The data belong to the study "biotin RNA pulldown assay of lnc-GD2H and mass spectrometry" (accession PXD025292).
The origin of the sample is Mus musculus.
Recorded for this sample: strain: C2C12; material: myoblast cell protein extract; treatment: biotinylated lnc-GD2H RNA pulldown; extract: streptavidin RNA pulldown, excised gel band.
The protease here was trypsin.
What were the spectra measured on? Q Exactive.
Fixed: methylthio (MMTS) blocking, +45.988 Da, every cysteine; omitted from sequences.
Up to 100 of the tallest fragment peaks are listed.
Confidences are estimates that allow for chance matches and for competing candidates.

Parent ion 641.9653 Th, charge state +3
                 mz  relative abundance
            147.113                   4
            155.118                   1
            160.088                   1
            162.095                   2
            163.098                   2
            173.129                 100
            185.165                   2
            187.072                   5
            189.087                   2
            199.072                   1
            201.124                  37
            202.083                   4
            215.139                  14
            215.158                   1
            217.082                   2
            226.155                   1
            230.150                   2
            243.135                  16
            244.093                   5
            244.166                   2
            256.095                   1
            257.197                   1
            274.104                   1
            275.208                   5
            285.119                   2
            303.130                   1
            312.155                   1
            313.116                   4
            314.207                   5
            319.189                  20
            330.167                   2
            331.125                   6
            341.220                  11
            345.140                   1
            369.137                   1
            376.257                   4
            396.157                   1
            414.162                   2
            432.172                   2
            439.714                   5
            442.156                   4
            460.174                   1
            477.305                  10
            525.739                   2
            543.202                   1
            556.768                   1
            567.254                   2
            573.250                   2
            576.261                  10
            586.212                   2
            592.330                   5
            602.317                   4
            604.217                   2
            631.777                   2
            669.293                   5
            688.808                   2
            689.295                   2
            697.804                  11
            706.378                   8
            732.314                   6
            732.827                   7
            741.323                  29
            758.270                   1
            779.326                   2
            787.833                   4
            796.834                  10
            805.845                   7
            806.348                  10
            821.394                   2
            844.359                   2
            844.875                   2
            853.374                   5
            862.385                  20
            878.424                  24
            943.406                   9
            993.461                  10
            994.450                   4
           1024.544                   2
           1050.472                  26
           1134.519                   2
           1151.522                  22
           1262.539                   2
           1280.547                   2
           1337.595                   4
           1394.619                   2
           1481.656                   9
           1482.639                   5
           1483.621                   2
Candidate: TVLESGGETGDGDNDTTKK
Confidence in the match: 99%
Mods: none
Elemental formula: C76H126N22O36
Error: +1.8 ppm
Explained intensity: 81%
Cleavages seen: 17 of 18
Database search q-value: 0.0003
Taxon: Mus musculus
What each peak is:
y1: 147.11
y2: 275.21
y3: 376.26
y4: 477.31
y5: 592.33
y6: 706.38
y7: 821.39
y8: 878.42
y8^2: 439.71
y9: 993.46
y10: 1050.47
y10^2: 525.74
y11: 1151.52
y11^2: 576.26
y12: 1280.55
y13: 1337.60
y13^2: 669.29
y14: 1394.62
y14^2: 697.80
y15: 1481.66
y15^2: 741.32
y16^2: 805.85
y17^2: 862.39
b2: 201.12
b3: 314.21
y2-H2O: 257.20
y4-H2O^2: 230.15
y11-H2O^2: 567.25
y12-H2O: 1262.54
y12-H2O^2: 631.78
y14-H2O^2: 688.81
y14-NH3^2: 689.30
y15-H2O^2: 732.31
y16-H2O^2: 796.83
y17-H2O^2: 853.37
a2: 173.13
int(GE): 187.07
int(ES-CO): 189.09
int(ES-H2O): 199.07
int(SGG): 202.08
int(LE-CO): 215.14
int(ES): 217.08
int(LE): 243.14
int(GGE): 244.09
int(ESG-H2O): 256.10
int(ESG): 274.10
int(LES-H2O): 312.16
int(NDT-H2O): 313.12
int(LES): 330.17
int(NDT): 331.13
int(GGET): 345.14
int(NDTT): 432.17
y16^2 isotope: 806.35